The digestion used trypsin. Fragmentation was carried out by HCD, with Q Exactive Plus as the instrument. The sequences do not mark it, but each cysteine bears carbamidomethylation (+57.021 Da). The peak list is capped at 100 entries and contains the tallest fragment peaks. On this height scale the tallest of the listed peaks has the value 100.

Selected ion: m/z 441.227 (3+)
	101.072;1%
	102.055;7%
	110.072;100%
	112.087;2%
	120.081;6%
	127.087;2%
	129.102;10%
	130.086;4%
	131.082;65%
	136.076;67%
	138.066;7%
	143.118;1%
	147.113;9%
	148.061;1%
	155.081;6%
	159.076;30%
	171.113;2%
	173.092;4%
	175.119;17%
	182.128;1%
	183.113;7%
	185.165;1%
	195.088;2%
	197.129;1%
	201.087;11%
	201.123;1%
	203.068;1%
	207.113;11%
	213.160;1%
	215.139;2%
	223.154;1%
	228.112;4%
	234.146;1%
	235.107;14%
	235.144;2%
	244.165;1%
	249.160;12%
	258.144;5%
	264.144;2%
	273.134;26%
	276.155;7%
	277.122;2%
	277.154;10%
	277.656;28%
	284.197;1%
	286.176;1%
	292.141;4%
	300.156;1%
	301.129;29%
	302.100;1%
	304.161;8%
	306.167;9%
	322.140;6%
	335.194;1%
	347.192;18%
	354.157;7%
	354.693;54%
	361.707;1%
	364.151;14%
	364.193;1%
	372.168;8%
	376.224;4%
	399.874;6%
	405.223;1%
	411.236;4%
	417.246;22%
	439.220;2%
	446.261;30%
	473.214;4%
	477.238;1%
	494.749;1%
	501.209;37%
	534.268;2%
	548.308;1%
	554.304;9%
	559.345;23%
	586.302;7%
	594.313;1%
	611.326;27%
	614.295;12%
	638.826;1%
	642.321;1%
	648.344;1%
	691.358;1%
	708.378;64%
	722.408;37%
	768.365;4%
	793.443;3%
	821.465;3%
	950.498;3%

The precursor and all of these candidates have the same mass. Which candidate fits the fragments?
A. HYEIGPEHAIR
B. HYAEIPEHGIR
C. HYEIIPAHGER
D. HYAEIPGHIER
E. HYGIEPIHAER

Answer: D (HYAEIPGHIER). Looking at matched b and y ions, we get 4 for A, 12 for B, 3 for C, 17 for D and 5 for E.

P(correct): 99%
Identified fragments: 102.055 Imm-E | 110.072 Imm-H | 112.087 Imm-R-NH3 | 127.087 int. PG-CO | 136.076 Imm-Y | 155.081 int. PG | 173.092 int. AE-CO | 175.119 y1 | 195.088 int. GH | 201.087 int. AE | 207.113 int. YA-CO | 235.107 int. YA | 273.134 a2 | 277.656 y4^2+ | 292.141 int. PGH | 301.129 b2 | 304.161 y2 | 306.167 y5^2+ | 354.157 b3-H2O | 354.693 y6^2+ | 364.151 int. YAE | 372.168 b3 | 405.223 int. IPGH | 411.236 y7^2+ | 417.246 y3 | 473.214 a4 | 501.209 b4 | 534.268 int. PGHIE | 554.304 y4 | 586.302 a5 | 611.326 y5 | 614.295 b5 | 691.358 y6-NH3 | 708.378 y6 | 768.365 b7 | 821.465 y7 | 950.498 y8